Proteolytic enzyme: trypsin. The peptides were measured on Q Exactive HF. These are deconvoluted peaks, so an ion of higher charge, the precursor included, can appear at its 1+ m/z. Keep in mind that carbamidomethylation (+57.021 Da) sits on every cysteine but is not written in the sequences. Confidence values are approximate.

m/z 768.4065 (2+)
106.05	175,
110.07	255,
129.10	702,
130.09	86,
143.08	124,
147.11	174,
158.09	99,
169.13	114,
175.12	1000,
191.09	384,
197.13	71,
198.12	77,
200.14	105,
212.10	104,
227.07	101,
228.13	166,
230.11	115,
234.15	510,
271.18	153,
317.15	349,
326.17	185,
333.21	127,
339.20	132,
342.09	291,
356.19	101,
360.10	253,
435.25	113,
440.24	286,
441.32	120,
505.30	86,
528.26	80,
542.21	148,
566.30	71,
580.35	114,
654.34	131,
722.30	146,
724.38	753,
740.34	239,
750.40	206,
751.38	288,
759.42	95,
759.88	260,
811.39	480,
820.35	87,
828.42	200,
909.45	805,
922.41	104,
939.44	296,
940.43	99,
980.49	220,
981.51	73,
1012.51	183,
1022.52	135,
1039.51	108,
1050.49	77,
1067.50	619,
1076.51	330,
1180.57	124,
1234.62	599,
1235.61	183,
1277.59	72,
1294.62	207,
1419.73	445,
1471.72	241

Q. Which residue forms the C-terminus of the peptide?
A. Arginine, i.e. R.

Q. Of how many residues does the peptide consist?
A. Peptide length = 13 residues.

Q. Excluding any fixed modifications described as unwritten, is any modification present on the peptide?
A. Negative.

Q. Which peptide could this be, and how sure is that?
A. KLNIQQAANDQHR (high)

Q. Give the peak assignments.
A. H immonium = 110.07 | y1-NH3 = 158.09 | y1 = 175.12 | b3-NH3 = 339.20 | int. NIQ = 356.19 | y3 = 440.24 | b5-NH3 = 580.35 | y6 = 740.34 | parent-NH3²⁺ = 759.88 | y7 = 811.39 | y8-NH3 = 922.41 | y8 = 939.44 | y9 = 1067.50 | y10 = 1180.57 | y11-NH3 = 1277.59 | y11 = 1294.62

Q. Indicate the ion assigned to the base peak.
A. Ion: y1. m/z: 175.12. Corresponds to the last residue (R), charge 1+.

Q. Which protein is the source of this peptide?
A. Prolyl tri/tetrapeptidyl aminopeptidase (ptp, A0ABY3Z7B1), residues 141 to 153.

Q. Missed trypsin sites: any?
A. 1, C-terminal to K1.